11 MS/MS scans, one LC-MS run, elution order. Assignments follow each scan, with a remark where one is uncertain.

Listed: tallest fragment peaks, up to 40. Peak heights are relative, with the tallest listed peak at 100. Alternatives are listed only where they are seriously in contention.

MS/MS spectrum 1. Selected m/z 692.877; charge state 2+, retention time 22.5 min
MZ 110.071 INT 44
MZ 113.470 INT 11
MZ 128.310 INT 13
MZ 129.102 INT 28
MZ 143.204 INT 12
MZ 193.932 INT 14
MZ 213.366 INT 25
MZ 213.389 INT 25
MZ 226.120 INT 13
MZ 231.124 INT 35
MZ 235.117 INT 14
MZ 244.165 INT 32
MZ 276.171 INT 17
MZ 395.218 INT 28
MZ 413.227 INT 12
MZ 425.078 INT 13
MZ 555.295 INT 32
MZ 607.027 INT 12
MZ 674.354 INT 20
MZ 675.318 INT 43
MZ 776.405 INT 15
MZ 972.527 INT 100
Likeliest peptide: FKHPVPNDFKR, 90%
Modifications: none; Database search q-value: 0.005
Ions assigned: 110.071 imm(H) | 235.117 HP internal | 276.171 b2 | 395.218 b3-H2O | 413.227 b3 | 555.295 y9^2 | 776.405 y6 | 972.527 y8

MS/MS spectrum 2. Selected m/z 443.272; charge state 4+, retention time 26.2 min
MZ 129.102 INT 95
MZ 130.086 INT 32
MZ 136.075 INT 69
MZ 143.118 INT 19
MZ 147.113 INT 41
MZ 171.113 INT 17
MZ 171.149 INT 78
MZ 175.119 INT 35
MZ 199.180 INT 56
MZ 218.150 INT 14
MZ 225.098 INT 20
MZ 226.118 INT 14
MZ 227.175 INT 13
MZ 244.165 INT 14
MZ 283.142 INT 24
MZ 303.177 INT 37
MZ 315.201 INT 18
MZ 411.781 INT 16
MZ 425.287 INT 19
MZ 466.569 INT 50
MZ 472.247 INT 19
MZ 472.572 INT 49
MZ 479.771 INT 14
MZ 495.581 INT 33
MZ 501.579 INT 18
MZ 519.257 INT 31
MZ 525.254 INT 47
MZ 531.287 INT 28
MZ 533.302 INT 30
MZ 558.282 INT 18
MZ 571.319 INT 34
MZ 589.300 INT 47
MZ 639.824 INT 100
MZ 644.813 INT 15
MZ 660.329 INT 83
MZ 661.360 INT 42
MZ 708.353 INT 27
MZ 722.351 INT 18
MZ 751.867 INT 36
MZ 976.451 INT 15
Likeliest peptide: VKKPVFLAVNKVDNAK, 60%; none of these, 40%
Ions assigned: 129.102 y1-H2O | 130.086 y1-NH3 | 147.113 y1 | 218.150 y2 | 479.771 y9^2

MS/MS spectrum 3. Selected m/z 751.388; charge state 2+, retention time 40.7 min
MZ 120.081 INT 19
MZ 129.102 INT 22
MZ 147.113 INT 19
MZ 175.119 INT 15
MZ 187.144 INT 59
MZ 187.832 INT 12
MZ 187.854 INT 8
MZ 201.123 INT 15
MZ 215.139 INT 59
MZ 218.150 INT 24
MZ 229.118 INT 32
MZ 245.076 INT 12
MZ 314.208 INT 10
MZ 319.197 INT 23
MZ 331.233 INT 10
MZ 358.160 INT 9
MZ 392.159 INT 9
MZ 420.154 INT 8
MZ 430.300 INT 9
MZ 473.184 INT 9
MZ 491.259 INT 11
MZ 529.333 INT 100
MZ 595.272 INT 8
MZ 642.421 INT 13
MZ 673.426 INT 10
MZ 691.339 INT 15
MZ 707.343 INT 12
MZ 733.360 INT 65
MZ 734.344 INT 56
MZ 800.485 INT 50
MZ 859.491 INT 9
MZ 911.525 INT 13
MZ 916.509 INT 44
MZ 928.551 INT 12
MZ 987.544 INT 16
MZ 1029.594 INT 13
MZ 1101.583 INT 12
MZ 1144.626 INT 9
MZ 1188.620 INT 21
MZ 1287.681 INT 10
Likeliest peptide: LDEDTQGTIPITAK, 99%
Modifications: none; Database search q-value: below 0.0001
Ions assigned: 129.102 y1-H2O | 147.113 y1 | 201.123 a2 | 218.150 y2 | 229.118 b2 | 319.197 y3 | 358.160 b3 | 473.184 b4 | 529.333 y5 | 642.421 y6 | 800.485 y8 | 911.525 y9-NH3 | 928.551 y9 | 1029.594 y10 | 1144.626 y11
Likely also present: TIVSNAGGEGSVVIAK (2+), giving 215.139 b2 | 314.208 b3 | 331.233 y3 | 430.300 y4 | 673.426 y7 | 859.491 y9 | 916.509 y10 | 987.544 y11 | 1101.583 y12 | 1188.620 y13 | 1287.681 y14

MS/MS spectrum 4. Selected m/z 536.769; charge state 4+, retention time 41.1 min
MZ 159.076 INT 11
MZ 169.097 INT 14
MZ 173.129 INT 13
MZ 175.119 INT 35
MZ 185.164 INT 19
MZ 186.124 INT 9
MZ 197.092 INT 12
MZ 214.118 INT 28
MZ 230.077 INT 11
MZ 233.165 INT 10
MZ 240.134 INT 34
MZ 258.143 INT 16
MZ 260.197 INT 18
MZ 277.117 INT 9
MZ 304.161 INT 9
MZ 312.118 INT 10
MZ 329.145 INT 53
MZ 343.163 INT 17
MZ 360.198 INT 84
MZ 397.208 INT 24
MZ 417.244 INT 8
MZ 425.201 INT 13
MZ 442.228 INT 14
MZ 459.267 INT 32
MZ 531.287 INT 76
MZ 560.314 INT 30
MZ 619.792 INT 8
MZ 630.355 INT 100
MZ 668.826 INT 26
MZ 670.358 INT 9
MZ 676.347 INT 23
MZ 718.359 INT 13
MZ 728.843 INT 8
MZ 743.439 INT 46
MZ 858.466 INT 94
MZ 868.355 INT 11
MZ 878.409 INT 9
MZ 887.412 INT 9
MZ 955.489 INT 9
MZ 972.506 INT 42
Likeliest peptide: GTVLFTTHDHEFAQTVANR, 99%
Modifications: none; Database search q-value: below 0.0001
Ions assigned: 159.076 b2 | 175.119 y1 | 240.134 b3-H2O | 258.143 b3 | 360.198 y3 | 459.267 y4 | 560.314 y5 | 619.792 b11^2 | 670.358 y6-H2O | 728.843 b13^2 | 878.409 y15-H2O^2 | 887.412 y15^2

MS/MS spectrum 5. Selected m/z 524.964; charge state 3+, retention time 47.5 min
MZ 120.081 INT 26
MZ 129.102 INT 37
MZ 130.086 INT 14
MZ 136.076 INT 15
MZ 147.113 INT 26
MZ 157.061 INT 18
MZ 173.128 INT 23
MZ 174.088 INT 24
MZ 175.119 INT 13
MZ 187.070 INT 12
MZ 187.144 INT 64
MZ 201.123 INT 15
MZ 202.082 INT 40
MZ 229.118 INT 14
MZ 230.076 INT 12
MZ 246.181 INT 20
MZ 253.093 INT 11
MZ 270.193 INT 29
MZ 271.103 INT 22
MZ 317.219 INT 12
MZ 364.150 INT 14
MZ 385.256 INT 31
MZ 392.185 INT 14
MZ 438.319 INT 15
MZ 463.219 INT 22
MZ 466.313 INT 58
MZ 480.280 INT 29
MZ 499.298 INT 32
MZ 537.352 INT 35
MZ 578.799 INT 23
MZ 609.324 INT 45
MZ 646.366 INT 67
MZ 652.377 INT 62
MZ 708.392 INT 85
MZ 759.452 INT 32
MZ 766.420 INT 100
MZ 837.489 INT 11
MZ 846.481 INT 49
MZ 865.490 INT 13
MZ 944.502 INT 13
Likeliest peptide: RIPVADNVVEYAVK, 99%
Modifications: none; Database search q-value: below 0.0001
Ions assigned: 129.102 y1-H2O | 130.086 y1-NH3 | 136.076 imm(Y) | 147.113 y1 | 175.119 b3-H2O^2 | 187.070 AD internal | 201.123 VE-CO internal | 202.082 DN-CO internal | 229.118 VE internal | 230.076 DN internal | 246.181 y2 | 270.193 b2 | 317.219 y3 | 364.150 EYA internal | 438.319 a4 | 463.219 VEYA internal | 466.313 b4 | 480.280 y4 | 537.352 b5 | 609.324 y5 | 652.377 b6 | 708.392 y6 | 766.420 b7 | 837.489 a8 | 865.490 b8

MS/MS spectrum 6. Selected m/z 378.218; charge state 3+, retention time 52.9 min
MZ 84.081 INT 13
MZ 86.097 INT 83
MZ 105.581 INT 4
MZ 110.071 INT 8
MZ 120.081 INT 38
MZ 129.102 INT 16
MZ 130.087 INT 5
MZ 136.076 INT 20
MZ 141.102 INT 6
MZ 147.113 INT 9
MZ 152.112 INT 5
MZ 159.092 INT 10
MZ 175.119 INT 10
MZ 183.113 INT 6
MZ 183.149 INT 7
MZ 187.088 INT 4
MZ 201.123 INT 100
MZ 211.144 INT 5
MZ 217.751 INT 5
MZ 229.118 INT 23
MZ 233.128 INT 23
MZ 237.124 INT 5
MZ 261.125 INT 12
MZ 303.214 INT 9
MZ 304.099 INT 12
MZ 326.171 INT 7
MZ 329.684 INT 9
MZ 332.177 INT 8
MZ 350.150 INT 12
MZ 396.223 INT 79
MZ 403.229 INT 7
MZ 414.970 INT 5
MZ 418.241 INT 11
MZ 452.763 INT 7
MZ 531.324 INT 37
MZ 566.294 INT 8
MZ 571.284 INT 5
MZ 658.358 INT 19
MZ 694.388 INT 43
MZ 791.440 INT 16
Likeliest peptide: DLLPYLDRK, 99%
Modifications: none; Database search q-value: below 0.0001
Ions assigned: 84.081 imm(K-NH3) | 86.097 imm(L/I) | 129.102 y1-H2O | 130.087 y1-NH3 | 136.076 imm(Y) | 147.113 y1 | 152.112 y2^2 | 183.149 LP-CO internal | 201.123 a2 | 211.144 LP internal | 229.118 b2 | 233.128 PY-CO internal | 261.125 PY internal | 303.214 y2 | 396.223 y6^2 | 418.241 y3 | 452.763 y7^2 | 531.324 y4 | 694.388 y5 | 791.440 y6

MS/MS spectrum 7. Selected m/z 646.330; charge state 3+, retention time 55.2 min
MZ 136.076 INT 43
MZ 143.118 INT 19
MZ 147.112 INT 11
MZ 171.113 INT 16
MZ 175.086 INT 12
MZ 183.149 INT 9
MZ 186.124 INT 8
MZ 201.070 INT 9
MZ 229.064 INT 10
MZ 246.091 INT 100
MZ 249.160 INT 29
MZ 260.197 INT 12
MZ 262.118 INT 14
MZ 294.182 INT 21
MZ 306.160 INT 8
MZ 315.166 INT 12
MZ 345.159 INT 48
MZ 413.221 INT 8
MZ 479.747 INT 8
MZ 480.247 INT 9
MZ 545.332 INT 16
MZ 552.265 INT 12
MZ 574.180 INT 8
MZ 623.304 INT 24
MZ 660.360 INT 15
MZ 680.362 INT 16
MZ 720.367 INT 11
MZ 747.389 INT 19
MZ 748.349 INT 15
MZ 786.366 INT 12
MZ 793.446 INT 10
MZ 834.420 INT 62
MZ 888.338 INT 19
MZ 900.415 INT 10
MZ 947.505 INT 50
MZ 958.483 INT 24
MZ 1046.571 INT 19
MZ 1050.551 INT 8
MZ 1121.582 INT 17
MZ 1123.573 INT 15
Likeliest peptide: YIFNYLGSQQLYDGKK, 60%; none of these, 40%
Ions assigned: 136.076 imm(Y) | 147.112 y1 | 249.160 a2 | 834.420 y7-NH3 | 958.483 b8 | 1123.573 y10
Likely also present: KADPMDDDFNYAEEFK (3+), giving 294.182 y2 | 315.166 b3 | 552.265 y4 | 623.304 y5 | 786.366 y6 | 888.338 b8 | 900.415 y7

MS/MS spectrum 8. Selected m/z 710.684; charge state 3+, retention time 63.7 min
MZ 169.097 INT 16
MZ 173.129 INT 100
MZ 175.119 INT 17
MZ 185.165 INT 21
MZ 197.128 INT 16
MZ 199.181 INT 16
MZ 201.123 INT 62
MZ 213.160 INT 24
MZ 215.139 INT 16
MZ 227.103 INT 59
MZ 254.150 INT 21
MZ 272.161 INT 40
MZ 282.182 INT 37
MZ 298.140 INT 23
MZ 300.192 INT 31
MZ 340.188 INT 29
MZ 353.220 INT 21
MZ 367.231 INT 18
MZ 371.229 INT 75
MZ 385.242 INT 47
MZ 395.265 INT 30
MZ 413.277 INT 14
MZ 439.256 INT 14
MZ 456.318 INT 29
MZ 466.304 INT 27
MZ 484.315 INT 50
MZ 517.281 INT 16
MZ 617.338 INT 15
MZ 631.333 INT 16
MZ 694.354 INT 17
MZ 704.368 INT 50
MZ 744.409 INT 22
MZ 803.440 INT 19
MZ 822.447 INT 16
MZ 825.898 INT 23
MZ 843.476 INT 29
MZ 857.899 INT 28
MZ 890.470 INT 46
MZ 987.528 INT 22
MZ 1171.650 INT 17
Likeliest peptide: TVITPFM[+15.9949]ADEWKGFESVR with an M+1 precursor, 80%; none of these, 20%
Ions assigned: 173.129 a2 | 175.119 y1 | 201.123 b2 | 694.354 y6 | 822.447 y7 | 825.898 y14-CH4SO^2 | 857.899 y14^2

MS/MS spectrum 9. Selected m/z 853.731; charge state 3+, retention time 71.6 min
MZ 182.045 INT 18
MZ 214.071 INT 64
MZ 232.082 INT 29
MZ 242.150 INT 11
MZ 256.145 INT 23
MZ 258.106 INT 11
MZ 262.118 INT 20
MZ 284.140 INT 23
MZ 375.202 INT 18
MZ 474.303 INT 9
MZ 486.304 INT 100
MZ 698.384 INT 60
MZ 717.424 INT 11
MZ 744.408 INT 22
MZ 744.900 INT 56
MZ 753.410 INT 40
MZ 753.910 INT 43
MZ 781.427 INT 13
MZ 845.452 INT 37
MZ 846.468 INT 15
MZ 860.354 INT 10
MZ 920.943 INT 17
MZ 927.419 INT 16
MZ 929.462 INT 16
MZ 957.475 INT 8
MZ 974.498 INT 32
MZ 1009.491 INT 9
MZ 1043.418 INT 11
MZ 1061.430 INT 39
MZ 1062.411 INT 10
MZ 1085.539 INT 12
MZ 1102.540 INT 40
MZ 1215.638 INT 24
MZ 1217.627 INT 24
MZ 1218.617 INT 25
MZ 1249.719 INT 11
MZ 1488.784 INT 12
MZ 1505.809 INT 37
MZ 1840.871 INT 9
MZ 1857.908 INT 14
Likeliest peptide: VGM[+15.9949]GDGQQASNPWLQEFPDPITR, 90%
Modifications: oxidation on M3; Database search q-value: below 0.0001
Ions assigned: 486.304 y4 | 698.384 y6 | 845.452 y7 | 860.354 b9 | 957.475 y8-NH3 | 974.498 y8 | 1043.418 b11-H2O | 1061.430 b11 | 1085.539 y9-NH3 | 1102.540 y9 | 1215.638 y10

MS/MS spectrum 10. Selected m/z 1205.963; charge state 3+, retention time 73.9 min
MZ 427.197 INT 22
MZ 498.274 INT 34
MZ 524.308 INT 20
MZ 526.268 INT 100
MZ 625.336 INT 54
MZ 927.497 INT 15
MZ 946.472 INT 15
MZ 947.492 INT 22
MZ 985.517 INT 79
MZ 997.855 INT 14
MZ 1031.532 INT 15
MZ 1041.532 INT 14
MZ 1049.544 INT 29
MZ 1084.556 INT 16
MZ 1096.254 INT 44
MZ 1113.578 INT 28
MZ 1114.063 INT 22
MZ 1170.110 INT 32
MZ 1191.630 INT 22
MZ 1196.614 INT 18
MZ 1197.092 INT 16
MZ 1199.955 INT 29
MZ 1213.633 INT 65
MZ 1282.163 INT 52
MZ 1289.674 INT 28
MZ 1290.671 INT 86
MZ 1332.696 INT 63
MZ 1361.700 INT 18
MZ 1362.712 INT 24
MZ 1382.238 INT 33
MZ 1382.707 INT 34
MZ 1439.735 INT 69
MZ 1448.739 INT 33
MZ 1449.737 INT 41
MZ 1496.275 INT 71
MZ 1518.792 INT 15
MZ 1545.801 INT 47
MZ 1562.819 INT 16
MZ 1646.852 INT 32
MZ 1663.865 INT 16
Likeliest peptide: [-17.0265]-QFAPVVLDVTHSLQQPNQSSGVTGGRPALIGTMAR, 90%
Modifications: cyclisation to pyroglutamate on the N-terminus; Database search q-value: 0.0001
Ions assigned: 427.197 b4 | 498.274 a5 | 524.308 PVVLD internal | 526.268 b5 | 625.336 b6 | 985.517 y20^2 | 1049.544 y21^2 | 1096.254 y32^3 | 1113.578 y22^2 | 1170.110 y23^2 | 1199.955 precursor-H2O^3 | 1213.633 y24^2 | 1282.163 y25^2 | 1332.696 y26^2 | 1439.735 y28^2 | 1496.275 y29^2 | 1518.792 b14 | 1545.801 y30^2 | 1646.852 b15

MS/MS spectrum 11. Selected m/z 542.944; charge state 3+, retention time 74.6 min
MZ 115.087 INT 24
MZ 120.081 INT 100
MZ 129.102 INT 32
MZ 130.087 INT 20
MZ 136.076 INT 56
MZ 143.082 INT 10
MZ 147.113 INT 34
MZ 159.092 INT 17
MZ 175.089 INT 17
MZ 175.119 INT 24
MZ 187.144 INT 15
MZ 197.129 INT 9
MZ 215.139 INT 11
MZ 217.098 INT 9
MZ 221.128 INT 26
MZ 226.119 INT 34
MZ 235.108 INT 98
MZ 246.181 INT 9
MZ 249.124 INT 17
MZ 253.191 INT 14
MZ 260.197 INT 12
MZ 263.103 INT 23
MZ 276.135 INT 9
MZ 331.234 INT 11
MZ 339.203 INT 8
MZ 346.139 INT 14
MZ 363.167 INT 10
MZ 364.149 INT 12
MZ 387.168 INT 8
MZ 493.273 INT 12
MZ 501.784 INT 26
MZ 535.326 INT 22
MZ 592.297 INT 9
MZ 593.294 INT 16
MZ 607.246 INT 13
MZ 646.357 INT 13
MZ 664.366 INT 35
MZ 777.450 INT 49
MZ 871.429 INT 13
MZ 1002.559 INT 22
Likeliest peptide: DFTFNPQLEGFAIK, 99%
Modifications: none; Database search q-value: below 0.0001
Ions assigned: 120.081 imm(F) | 129.102 y1-H2O | 130.087 y1-NH3 | 147.113 y1 | 221.128 FT-CO internal | 226.119 PQ internal | 235.108 a2 | 249.124 FT internal | 260.197 y2 | 263.103 b2 | 276.135 GFA internal | 331.234 y3 | 339.203 PQL internal | 346.139 b3-H2O | 363.167 TFN internal | 364.149 b3 | 493.273 y9-NH3^2 | 501.784 y9^2 | 535.326 y5 | 607.246 b5-H2O | 646.357 y6-H2O | 664.366 y6 | 777.450 y7 | 1002.559 y9

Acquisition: The sample material stems from Maribacter sp. MAR_2009_72. Sample details: strain: MAR_2009_72 (DSM 29384); material: cells; medium: HaHa_100V with 0.3 g/L casamino acids; treatment: galactose; dose: 2 g/L; time: harvest at OD600 0.25. Enzyme: trypsin. The fragmentation method was HCD, and the measurements were made on Q Exactive HF.